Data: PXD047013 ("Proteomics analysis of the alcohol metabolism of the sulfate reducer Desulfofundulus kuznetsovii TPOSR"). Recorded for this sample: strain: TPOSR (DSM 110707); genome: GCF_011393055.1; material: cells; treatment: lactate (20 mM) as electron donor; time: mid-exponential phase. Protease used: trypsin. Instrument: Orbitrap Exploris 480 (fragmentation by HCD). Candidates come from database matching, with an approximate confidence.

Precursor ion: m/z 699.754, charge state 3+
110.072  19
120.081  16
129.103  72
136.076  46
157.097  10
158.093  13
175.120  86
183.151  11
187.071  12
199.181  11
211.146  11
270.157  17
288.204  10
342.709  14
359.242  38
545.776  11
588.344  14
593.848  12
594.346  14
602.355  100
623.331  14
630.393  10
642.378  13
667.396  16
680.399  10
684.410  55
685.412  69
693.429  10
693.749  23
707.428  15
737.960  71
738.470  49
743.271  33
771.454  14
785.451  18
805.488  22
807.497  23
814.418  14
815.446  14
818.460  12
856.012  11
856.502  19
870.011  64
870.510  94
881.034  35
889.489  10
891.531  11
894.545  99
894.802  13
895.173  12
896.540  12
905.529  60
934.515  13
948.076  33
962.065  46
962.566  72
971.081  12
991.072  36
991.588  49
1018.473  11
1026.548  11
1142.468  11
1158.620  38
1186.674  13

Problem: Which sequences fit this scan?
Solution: VGYFRPITLRPLPVEAIR
P(correct): 99%

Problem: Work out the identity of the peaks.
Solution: 602.36 (b10^2); 894.55 (y8); 870.51 (b15^2 13C); 175.12 (y1); 962.57 (y16-17^2); 129.10 (a2); 737.96 (y13^2); 870.01 (b15^2); 905.53 (b16^2); 684.41 (y6); 962.07 (b17^2); 136.08 (imm. Y); 359.24 (y3); 991.07 (y17-17^2); 881.03 (y15-17^2); 693.75 (parent-18^3); 807.50 (y14-17^2); 805.49 (b14^2); 120.08 (imm. F); 707.43 (b12^2); 594.35 (b10-17^2 13C); 623.33 (b5); 815.45 (b7-18); 342.71 (y6^2); 1186.67 (b10-17); 158.09 (y1-17); 642.38 (b11-17^2); 934.52 (b8); 593.85 (b10-17^2); 971.08 (y16^2); 183.15 (internal PI-28); 211.15 (internal PI); 157.10 (b2); 288.20 (y2)

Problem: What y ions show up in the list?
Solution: y1, y2, y3, y6, y8, y13 and y16.

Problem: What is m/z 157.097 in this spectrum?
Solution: m/z 157.097 corresponds to b2, i.e. the first 2 residues (VG), charge 1+.

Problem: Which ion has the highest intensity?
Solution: The peak at m/z 602.355 is assigned to b10^2, which represents the first 10 residues (VGYFRPITLR), charge 2+.

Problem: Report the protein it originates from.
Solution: 2-oxoglutarate ferredoxin oxidoreductase subunit alpha (SAMN02745219_02100, A0A1M6HUB1, Desulfofundulus thermosubterraneus), residues 287 to 304.